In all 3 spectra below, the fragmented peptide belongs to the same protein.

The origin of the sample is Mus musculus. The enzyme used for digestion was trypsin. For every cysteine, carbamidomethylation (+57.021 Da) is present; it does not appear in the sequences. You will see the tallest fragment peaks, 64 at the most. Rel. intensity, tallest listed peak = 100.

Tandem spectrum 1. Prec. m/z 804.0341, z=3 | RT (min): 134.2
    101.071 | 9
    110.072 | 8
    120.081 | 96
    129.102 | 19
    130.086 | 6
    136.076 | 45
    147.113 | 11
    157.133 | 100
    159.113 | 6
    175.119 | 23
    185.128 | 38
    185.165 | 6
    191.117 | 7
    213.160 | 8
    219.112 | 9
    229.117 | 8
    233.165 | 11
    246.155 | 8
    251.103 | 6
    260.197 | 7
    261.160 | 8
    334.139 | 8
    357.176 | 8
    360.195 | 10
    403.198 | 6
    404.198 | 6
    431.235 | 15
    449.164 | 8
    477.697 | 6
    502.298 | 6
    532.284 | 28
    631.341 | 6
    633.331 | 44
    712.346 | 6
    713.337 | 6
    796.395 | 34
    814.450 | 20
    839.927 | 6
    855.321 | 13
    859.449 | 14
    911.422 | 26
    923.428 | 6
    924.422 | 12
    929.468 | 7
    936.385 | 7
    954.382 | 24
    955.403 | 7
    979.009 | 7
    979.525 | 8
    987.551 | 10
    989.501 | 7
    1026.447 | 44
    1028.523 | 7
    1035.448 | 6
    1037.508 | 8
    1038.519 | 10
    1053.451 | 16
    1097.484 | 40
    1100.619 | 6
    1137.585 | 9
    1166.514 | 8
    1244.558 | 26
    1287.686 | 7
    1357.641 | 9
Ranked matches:
1. YSDESCLVVLFADDYTTANAR (prob. 99%)
Ion assignments:
    101.071 | 9 = n/a
    110.072 | 8 = n/a
    120.081 | 96 = imm(F)
    129.102 | 19 = n/a
    130.086 | 6 = n/a
    136.076 | 45 = imm(Y)
    147.113 | 11 = n/a
    157.133 | 100 = n/a
    159.113 | 6 = n/a
    175.119 | 23 = y(1)
    185.128 | 38 = n/a
    185.165 | 6 = internal LV-28
    191.117 | 7 = internal FA-28
    213.160 | 8 = internal LV
    219.112 | 9 = internal FA
    229.117 | 8 = n/a
    233.165 | 11 = internal LF-28
    246.155 | 8 = y(2)
    251.103 | 6 = b(2)
    260.197 | 7 = n/a
    261.160 | 8 = internal LF
    334.139 | 8 = internal FAD
    357.176 | 8 = n/a
    360.195 | 10 = y(3)
    403.198 | 6 = n/a
    404.198 | 6 = n/a
    431.235 | 15 = y(4)
    449.164 | 8 = internal FADD
    477.697 | 6 = n/a
    502.298 | 6 = n/a
    532.284 | 28 = y(5)
    631.341 | 6 = n/a
    633.331 | 44 = y(6)
    712.346 | 6 = n/a
    713.337 | 6 = n/a
    796.395 | 34 = y(7)
    814.450 | 20 = n/a
    839.927 | 6 = n/a
    855.321 | 13 = b(7)
    859.449 | 14 = n/a
    911.422 | 26 = y(8)
    923.428 | 6 = n/a
    924.422 | 12 = n/a
    929.468 | 7 = n/a
    936.385 | 7 = b(8)-18
    954.382 | 24 = b(8)
    955.403 | 7 = n/a
    979.009 | 7 = n/a
    979.525 | 8 = n/a
    987.551 | 10 = n/a
    989.501 | 7 = n/a
    1026.447 | 44 = y(9)
    1028.523 | 7 = n/a
    1035.448 | 6 = b(9)-18
    1037.508 | 8 = n/a
    1038.519 | 10 = n/a
    1053.451 | 16 = b(9)
    1097.484 | 40 = y(10)
    1100.619 | 6 = n/a
    1137.585 | 9 = n/a
    1166.514 | 8 = n/a
    1244.558 | 26 = y(11)
    1287.686 | 7 = n/a
    1357.641 | 9 = y(12)
Probable second peptide in the scan: AIASM(ox)PSHEYVFSVENFDALKDIENQLK (4+), giving y(1) 147.113, b(2) 185.128, y(2) 260.197, y(4) 502.298, y(5) 631.341, y(7) 859.449, y(8) 987.551

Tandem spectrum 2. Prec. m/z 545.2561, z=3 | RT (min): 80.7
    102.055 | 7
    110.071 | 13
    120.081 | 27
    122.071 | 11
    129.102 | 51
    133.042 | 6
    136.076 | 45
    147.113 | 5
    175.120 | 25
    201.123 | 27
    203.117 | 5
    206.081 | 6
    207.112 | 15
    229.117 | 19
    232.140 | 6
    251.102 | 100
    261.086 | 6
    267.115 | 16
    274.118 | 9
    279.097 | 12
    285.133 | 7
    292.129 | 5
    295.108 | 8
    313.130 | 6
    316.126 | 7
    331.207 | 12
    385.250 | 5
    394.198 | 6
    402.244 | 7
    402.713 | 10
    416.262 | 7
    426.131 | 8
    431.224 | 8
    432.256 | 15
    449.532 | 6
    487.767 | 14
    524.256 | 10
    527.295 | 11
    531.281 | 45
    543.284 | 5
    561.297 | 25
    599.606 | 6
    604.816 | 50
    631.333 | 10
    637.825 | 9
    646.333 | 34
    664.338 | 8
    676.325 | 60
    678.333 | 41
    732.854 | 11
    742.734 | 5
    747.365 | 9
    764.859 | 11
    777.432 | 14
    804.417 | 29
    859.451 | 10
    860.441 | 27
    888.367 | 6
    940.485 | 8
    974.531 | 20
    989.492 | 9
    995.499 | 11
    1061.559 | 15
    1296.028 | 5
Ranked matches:
1. DYM(ox)FSGLKDETVGR (prob. 99%)
Ion assignments:
    102.055 | 7 = imm(E)
    110.071 | 13 = n/a
    120.081 | 27 = imm(F)
    122.071 | 11 = n/a
    129.102 | 51 = n/a
    133.042 | 6 = n/a
    136.076 | 45 = imm(Y)
    147.113 | 5 = n/a
    175.120 | 25 = y(1)
    201.123 | 27 = internal TV
    203.117 | 5 = n/a
    206.081 | 6 = n/a
    207.112 | 15 = n/a
    229.117 | 19 = n/a
    232.140 | 6 = y(2)
    251.102 | 100 = a(2)
    261.086 | 6 = b(2)-18
    267.115 | 16 = internal M(ox)F-28
    274.118 | 9 = internal FSG-18
    279.097 | 12 = b(2)
    285.133 | 7 = n/a
    292.129 | 5 = internal FSG
    295.108 | 8 = internal M(ox)F
    313.130 | 6 = n/a
    316.126 | 7 = n/a
    331.207 | 12 = y(3)
    385.250 | 5 = n/a
    394.198 | 6 = y(7)-17^2
    402.244 | 7 = n/a
    402.713 | 10 = y(7)^2
    416.262 | 7 = n/a
    426.131 | 8 = b(3)
    431.224 | 8 = n/a
    432.256 | 15 = y(4)
    449.532 | 6 = n/a
    487.767 | 14 = y(9)^2
    524.256 | 10 = n/a
    527.295 | 11 = n/a
    531.281 | 45 = y(10)^2
    543.284 | 5 = y(5)-18
    561.297 | 25 = y(5)
    599.606 | 6 = n/a
    604.816 | 50 = y(11)^2
    631.333 | 10 = n/a
    637.825 | 9 = n/a
    646.333 | 34 = y(12)-64^2
    664.338 | 8 = n/a
    676.325 | 60 = y(6)
    678.333 | 41 = y(12)^2
    732.854 | 11 = n/a
    742.734 | 5 = n/a
    747.365 | 9 = n/a
    764.859 | 11 = n/a
    777.432 | 14 = n/a
    804.417 | 29 = y(7)
    859.451 | 10 = n/a
    860.441 | 27 = n/a
    888.367 | 6 = n/a
    940.485 | 8 = n/a
    974.531 | 20 = y(9)
    989.492 | 9 = n/a
    995.499 | 11 = n/a
    1061.559 | 15 = y(10)
    1296.028 | 5 = n/a

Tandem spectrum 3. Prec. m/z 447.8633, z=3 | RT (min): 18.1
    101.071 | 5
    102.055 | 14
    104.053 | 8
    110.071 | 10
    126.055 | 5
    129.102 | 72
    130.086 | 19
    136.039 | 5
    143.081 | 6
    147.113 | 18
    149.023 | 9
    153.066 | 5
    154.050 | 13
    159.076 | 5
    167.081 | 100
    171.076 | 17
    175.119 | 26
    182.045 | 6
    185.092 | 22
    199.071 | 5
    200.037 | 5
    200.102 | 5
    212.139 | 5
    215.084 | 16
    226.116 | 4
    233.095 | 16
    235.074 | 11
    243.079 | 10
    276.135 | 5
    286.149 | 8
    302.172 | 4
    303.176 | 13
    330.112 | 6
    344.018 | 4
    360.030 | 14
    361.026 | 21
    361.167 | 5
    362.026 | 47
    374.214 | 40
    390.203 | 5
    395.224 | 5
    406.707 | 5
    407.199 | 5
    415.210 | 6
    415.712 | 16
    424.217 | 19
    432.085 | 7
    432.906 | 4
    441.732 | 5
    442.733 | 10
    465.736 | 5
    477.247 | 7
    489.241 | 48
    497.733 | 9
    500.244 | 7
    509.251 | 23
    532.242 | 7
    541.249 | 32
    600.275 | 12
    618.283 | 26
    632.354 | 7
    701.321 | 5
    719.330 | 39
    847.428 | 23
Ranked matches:
1. EMSM(ox)KTEDAQR (prob. 99%)
Ion assignments:
    101.071 | 5 = imm(Q)
    102.055 | 14 = a(1)
    104.053 | 8 = imm(M)
    110.071 | 10 = n/a
    126.055 | 5 = n/a
    129.102 | 72 = n/a
    130.086 | 19 = n/a
    136.039 | 5 = n/a
    143.081 | 6 = n/a
    147.113 | 18 = n/a
    149.023 | 9 = n/a
    153.066 | 5 = n/a
    154.050 | 13 = n/a
    159.076 | 5 = n/a
    167.081 | 100 = n/a
    171.076 | 17 = n/a
    175.119 | 26 = y(1)
    182.045 | 6 = n/a
    185.092 | 22 = n/a
    199.071 | 5 = n/a
    200.037 | 5 = n/a
    200.102 | 5 = internal AQ
    212.139 | 5 = n/a
    215.084 | 16 = n/a
    226.116 | 4 = n/a
    233.095 | 16 = a(2)
    235.074 | 11 = internal SM(ox)
    243.079 | 10 = b(2)-18
    276.135 | 5 = internal M(ox)K
    286.149 | 8 = y(2)-17
    302.172 | 4 = n/a
    303.176 | 13 = y(2)
    330.112 | 6 = b(3)-18
    344.018 | 4 = n/a
    360.030 | 14 = n/a
    361.026 | 21 = n/a
    361.167 | 5 = y(9)^3
    362.026 | 47 = n/a
    374.214 | 40 = y(3)
    390.203 | 5 = n/a
    395.224 | 5 = n/a
    406.707 | 5 = n/a
    407.199 | 5 = n/a
    415.210 | 6 = y(7)-18^2
    415.712 | 16 = n/a
    424.217 | 19 = y(7)^2
    432.085 | 7 = n/a
    432.906 | 4 = n/a
    441.732 | 5 = n/a
    442.733 | 10 = n/a
    465.736 | 5 = y(8)-64^2
    477.247 | 7 = n/a
    489.241 | 48 = y(4)
    497.733 | 9 = y(8)^2
    500.244 | 7 = n/a
    509.251 | 23 = y(9)-64^2
    532.242 | 7 = y(9)-18^2
    541.249 | 32 = y(9)^2
    600.275 | 12 = y(5)-18
    618.283 | 26 = y(5)
    632.354 | 7 = n/a
    701.321 | 5 = y(6)-18
    719.330 | 39 = y(6)
    847.428 | 23 = y(7)

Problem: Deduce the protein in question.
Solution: Protein XRP2 (Rp2, Q9EPK2).

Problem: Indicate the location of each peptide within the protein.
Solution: DYMFSGLKDETVGR (36-49), YSDESCLVVLFADDYTTANAR (228-248), EMSMKTEDAQR (266-276).

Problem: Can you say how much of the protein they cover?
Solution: 46 of 347 residues covered (13%).